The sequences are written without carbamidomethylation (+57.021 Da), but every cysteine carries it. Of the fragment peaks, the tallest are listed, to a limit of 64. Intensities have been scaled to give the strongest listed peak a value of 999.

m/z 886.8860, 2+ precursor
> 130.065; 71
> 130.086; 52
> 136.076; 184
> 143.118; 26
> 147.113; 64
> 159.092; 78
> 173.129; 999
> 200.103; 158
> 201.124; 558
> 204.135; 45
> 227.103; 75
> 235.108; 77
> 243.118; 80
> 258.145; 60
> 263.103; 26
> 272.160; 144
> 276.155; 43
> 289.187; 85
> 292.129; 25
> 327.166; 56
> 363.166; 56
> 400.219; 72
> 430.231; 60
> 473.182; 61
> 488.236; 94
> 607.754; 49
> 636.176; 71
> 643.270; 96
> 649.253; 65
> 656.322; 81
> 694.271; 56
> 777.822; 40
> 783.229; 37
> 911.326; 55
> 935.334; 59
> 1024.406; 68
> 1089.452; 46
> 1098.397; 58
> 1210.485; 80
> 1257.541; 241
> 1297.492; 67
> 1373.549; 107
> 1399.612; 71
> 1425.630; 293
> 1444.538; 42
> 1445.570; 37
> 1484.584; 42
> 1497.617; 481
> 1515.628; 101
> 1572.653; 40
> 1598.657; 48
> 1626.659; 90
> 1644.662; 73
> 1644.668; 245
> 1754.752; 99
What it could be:
* SIAQYWLGCPAPDEK and a calcium ion in place of two protons (+37.947 Da), position not fixed by the fragments | 0.90
From protein: Vitronectin (VTN, F6V881)
Precursor neutral mass: 1771.757 Da
Interpreted peaks:
> 130.065; 71 ?
> 130.086; 52 y1-NH3
> 136.076; 184 Y immonium
> 143.118; 26 ?
> 147.113; 64 y1
> 159.092; 78 W immonium
> 173.129; 999 a2
> 200.103; 158 internal-AQ
> 201.124; 558 b2
> 204.135; 45 ?
> 227.103; 75 ?
> 235.108; 77 ?
> 243.118; 80 ?
> 258.145; 60 y2-H2O
> 263.103; 26 ?
> 272.160; 144 b3
> 276.155; 43 y2
> 289.187; 85 ?
> 292.129; 25 internal-QY
> 327.166; 56 ?
> 363.166; 56 internal-AQY
> 400.219; 72 b4
> 430.231; 60 ?
> 473.182; 61 ?
> 488.236; 94 ?
> 607.754; 49 ?
> 636.176; 71 ?
> 643.270; 96 ?
> 649.253; 65 ?
> 656.322; 81 ?
> 694.271; 56 y6
> 777.822; 40 y13-H2O(2+)
> 783.229; 37 ?
> 911.326; 55 y8
> 935.334; 59 ?
> 1024.406; 68 y9
> 1089.452; 46 ?
> 1098.397; 58 ?
> 1210.485; 80 y10
> 1257.541; 241 ?
> 1297.492; 67 ?
> 1373.549; 107 y11
> 1399.612; 71 ?
> 1425.630; 293 ?
> 1444.538; 42 ?
> 1445.570; 37 ?
> 1484.584; 42 y12-NH3
> 1497.617; 481 b13
> 1515.628; 101 ?
> 1572.653; 40 y13
> 1598.657; 48 a14
> 1626.659; 90 b14
> 1644.662; 73 ?
> 1644.668; 245 ?
> 1754.752; 99 ?

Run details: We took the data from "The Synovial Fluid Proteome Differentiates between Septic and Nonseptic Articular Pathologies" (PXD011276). The sample was prepared from Equus caballus. Sample conditions: material: synovial fluid; health: healthy; collection: post mortem, abattoir; extract: ProteoMiner low-abundance protein enrichment, on-bead tryptic digest. Peptides were generated by digestion with trypsin. Mass spectrometer used: Q Exactive.